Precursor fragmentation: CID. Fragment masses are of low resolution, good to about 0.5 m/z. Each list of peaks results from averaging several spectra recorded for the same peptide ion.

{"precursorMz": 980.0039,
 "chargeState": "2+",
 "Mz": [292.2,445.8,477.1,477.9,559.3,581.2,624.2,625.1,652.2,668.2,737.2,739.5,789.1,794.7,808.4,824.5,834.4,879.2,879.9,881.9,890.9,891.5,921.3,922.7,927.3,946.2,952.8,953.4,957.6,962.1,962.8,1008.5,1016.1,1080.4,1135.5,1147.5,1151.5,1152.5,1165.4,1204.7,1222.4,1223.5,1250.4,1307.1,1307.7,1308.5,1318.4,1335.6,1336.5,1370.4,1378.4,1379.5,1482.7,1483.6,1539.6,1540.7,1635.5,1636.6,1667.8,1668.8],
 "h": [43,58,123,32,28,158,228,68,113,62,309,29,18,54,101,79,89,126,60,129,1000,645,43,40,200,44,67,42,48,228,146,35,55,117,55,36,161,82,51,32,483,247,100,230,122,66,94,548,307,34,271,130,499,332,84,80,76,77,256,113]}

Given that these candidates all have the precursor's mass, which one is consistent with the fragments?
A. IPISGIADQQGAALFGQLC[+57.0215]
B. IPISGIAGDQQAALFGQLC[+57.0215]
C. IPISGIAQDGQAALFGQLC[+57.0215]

IPISGIAGDQQAALFGQLC[+57.0215], option B.

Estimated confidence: 99%
Fragment matches: y2 +LC[+57.0215] (292.2); y4 +GQ (477.1); y5 +F (624.2); y6 +L (737.2); y7 +A (808.4); y8 +A (879.2); y10 +QQ (1135.5); y11 +D (1250.4); y13 +AG (1378.4); b6 (581.2); b7 +A (652.2); b9 +GD (824.5); b11 +QQ (1080.4); b12 +A (1151.5); b13 +A (1222.4); b14 +L (1335.6); b15 +F (1482.7); b16 +G (1539.6); b17 +Q (1667.8); a14 or y12 (1307.7); y5 isotope (625.1); b12 isotope (1152.5); b13 isotope (1223.5); b14 isotope (1336.5); y13 isotope (1379.5); b15 isotope (1483.6); b16 isotope (1540.7); b17 isotope (1668.8)